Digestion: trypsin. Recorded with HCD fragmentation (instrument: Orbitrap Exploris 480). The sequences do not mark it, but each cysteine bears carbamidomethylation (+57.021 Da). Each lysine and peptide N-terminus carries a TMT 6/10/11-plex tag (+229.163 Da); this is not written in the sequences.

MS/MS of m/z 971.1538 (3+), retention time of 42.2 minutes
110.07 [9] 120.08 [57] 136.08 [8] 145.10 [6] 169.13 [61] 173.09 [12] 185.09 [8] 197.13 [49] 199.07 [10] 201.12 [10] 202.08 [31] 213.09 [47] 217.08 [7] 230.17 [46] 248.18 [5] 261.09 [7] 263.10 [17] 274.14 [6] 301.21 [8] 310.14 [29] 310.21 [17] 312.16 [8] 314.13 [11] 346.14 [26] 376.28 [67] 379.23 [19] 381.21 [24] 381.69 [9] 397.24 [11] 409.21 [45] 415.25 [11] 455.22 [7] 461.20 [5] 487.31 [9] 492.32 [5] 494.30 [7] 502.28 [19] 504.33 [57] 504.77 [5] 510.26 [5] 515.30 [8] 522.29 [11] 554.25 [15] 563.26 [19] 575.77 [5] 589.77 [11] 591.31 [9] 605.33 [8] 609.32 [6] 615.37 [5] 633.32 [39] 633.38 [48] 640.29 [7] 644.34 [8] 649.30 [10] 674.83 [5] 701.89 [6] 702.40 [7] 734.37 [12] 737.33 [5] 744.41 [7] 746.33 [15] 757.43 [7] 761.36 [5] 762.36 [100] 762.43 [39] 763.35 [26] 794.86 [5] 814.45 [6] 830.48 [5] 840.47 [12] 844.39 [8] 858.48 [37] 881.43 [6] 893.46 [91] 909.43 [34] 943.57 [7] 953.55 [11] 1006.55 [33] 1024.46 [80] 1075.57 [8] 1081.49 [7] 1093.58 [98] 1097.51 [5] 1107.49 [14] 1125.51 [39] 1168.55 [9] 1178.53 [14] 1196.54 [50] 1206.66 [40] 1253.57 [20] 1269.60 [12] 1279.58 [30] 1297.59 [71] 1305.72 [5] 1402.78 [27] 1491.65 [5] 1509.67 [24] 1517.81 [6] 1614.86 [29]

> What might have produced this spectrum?
ANSMEFDTATPDPVISLMEEQK (high, 99%)

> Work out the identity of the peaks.
y1 at 376.28, y2 at 504.33, y3 at 633.38, y5 at 893.46, y6 at 1006.55, y7 at 1093.58, y8 at 1206.66, y9 at 1305.72, y10 at 1402.78, y10^2 at 701.89, y11 at 1517.81, y12 at 1614.86, b1 at 301.21, b2 at 415.25, b3 at 502.28, b4 at 633.32, b5 at 762.36, b6 at 909.43, b7 at 1024.46, b8 at 1125.51, b9 at 1196.54, b10 at 1297.59, b12 at 1509.67, y2-NH3 at 487.31, y3-H2O at 615.37, y4-H2O at 744.41, b8-H2O at 1107.49, b9-H2O at 1178.53, b10-H2O at 1279.58, b12-H2O at 1491.65, a4 at 605.33, a5 at 734.37, a6 at 881.43, a8 at 1097.51, a9 at 1168.55, a10 at 1269.60, TA-CO internal at 145.10, PV-CO internal at 169.13, TA internal at 173.09, PD-CO internal at 185.09, PV internal at 197.13, DT-H2O internal at 199.07, IS internal at 201.12, PD internal at 213.09, DT internal at 217.08, ME internal at 261.09, FD internal at 263.10, TAT internal at 274.14, PDP internal at 310.14, PVI internal at 310.21, DPV internal at 312.16, TPD internal at 314.13, PVIS internal at 397.24, PDPV internal at 409.21, SLME internal at 461.20, PDPVI internal at 522.29, PDPVIS internal at 609.32, immonium F at 120.08, cleaved tag at 230.17, y10^2 M+1 at 702.40